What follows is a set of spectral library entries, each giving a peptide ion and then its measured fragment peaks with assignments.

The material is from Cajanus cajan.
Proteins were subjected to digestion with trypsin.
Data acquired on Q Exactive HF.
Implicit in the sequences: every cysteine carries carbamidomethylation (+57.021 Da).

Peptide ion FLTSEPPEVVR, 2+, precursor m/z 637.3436
    696.404 [100] [y6]
    1013.526 [42] [y9]
    233.165 [33] [a2]
    912.477 [20] [y8]
    261.160 [14] [b2]
    348.705 [13] [y6(2+)]
    599.351 [12] [y5]
    904.489 [10]
    825.446 [8] [y7]
    175.119 [7] [y1]
    222.207 [7]
    679.378 [7] [y6-17]
    373.255 [5] [y3]
    171.076 [5] [TS-18 internal]
    300.119 [5]
    136.076 [4]
    189.087 [3] [TS internal]
    258.108 [3]
    215.139 [3] [LT internal]
    807.434 [3] [y7-18]
    344.197 [3] [b3-18]
    522.290 [3] [PPEVV internal]
    423.222 [3] [PPEV internal]
    362.207 [3] [b3]
    324.155 [3] [EPP internal]
    227.102 [2] [EP internal]
    1023.508 [2]
    969.500 [2]
    995.516 [2] [y9-18]
    795.462 [2]
    302.577 [2]
    300.179 [2] [y5(2+)]
    346.139 [2]
    317.187 [2]
    542.259 [2]
    147.113 [2]
    201.087 [2]
    908.541 [2]
    678.393 [2] [y6-18]
    277.118 [2]
    274.187 [2] [y2]
    540.302 [2]
    161.092 [2] [TS-28 internal]
    284.160 [2]
    502.297 [2] [y4]
    326.170 [2] [PEV internal]
    199.071 [2] [SE-18 internal]
    1126.602 [2] [y10]
    217.082 [2] [SE internal]
    222.220 [1]
Reliability: very strong, 99%

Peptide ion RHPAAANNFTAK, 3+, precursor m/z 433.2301
    210.950 [100]
    208.953 [85]
    294.167 [84] [b2]
    222.955 [64]
    231.633 [52] [b4(2+)]
    217.635 [43]
    139.098 [25]
    149.024 [24]
    320.920 [23]
    319.199 [18] [y3]
    212.947 [18]
    462.257 [17] [b4]
    836.428 [16] [y8]
    604.335 [15] [b6]
    322.917 [10]
    266.173 [9] [a2]
    141.102 [8]
    533.296 [8] [b5]
    505.298 [8] [a5]
    218.150 [8] [y2]
    277.141 [7] [b2-17]
    147.113 [7] [y1]
    229.094 [6]
    240.134 [6] [PAA internal]
    765.393 [6] [y7]
    580.311 [5] [y5]
    267.152 [5] [b5(2+)]
    210.961 [5]
Reliability: very strong, 99%

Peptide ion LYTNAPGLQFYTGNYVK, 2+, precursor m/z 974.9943
    1386.704 [100] [y12]
    287.135 [28] [TNA internal]
    136.076 [28] [imm Y]
    249.159 [26] [a2]
    991.488 [22] [y8]
    216.098 [18] [TN internal]
    844.418 [18] [y7]
    396.223 [16] [PGLQ internal]
    681.357 [16] [y6]
    277.154 [15] [b2]
    450.198 [15] [YTNA internal]
    1119.544 [14] [y9]
    693.855 [14] [y12(2+)]
    580.308 [13] [y5]
    563.283 [13] [b5]
    1289.655 [13] [y11]
    1141.534 [10]
    1369.680 [10] [b12]
    379.160 [10] [YTN internal]
    1457.741 [9] [y13]
    155.081 [9] [PG internal]
    518.260 [9]
    268.166 [8] [PGL internal]
    706.357 [8] [PGLQFY internal]
    1232.628 [8] [y10]
    1240.594 [7]
    361.150 [7] [YTN-18 internal]
    543.293 [6] [PGLQF internal]
    1102.522 [6] [y9-17]
    978.466 [6]
    265.118 [6] [YT internal]
    299.172 [6] [GLQ internal]
    378.203 [5] [b3]
    147.113 [5] [y1]
    1368.690 [4] [y12-18]
    474.235 [4] [b4-18]
    303.170 [3]
    360.191 [3] [b3-18]
    546.255 [3] [b5-17]
    545.271 [3] [b5-18]
    661.338 [3]
    275.175 [3]
    335.135 [3] [GNY internal]
    400.218 [3]
    186.088 [3] [NA internal]
    246.181 [3] [y2]
    422.204 [3]
    961.443 [3]
    535.289 [3] [a5]
    807.404 [3]
    1571.781 [2] [y14]
    405.178 [2]
    409.244 [2] [y3]
    1123.520 [2]
    447.224 [2]
    237.123 [2] [YT-28 internal]
    500.251 [2]
    1101.536 [2] [y9-18]
    523.287 [2] [y4]
    1554.749 [2] [y14-17]
    492.246 [2] [b4]
    355.198 [2]
    1672.834 [2] [y15]
    432.187 [2]
Reliability: very strong, 99%

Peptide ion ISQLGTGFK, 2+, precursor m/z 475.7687
    837.445 [100] [y8]
    502.261 [96]
    251.102 [90]
    509.271 [75] [y5]
    622.355 [61] [y6]
    672.367 [50]
    279.097 [42]
    351.202 [37] [y3]
    733.387 [35] [y7-17]
    336.118 [35]
    175.119 [31]
    173.128 [27] [a2]
    216.098 [25] [SQ internal]
    452.249 [23] [y4]
    147.113 [22] [y1]
    136.076 [22]
    819.436 [17] [y8-18]
    485.234 [15]
    750.415 [15] [y7]
    294.181 [14] [y2]
    732.404 [14] [y7-18]
    130.086 [14] [y1-17]
    197.128 [12]
    311.171 [12] [b3-18]
    422.203 [12]
    366.705 [12] [y7-18(2+)]
    335.171 [10]
    199.180 [10]
    491.261 [10] [y5-18]
    551.329 [10]
    198.087 [9] [SQ-18 internal]
    223.078 [9]
    329.181 [8] [b3]
    201.124 [8] [b2]
    484.250 [7]
    413.213 [7]
    784.397 [7]
    458.238 [7]
    820.425 [7] [y8-17]
    143.118 [6] [LG-28 internal]
    219.149 [6]
    363.165 [6] [GTGF internal]
    317.161 [6]
    158.092 [6]
    247.144 [6]
    196.144 [5]
    615.345 [5]
    365.181 [5]
    233.091 [5]
    802.409 [5]
    737.428 [5]
    604.346 [5] [y6-18]
    223.064 [5]
    181.061 [5]
    214.155 [5]
    171.113 [5] [LG internal]
    288.202 [5]
    159.076 [5] [GT internal]
    183.113 [5] [b2-18]
    188.071 [4]
    302.577 [4]
    439.228 [4]
    276.169 [4] [y2-18]
    225.123 [4]
Reliability: very strong, 99%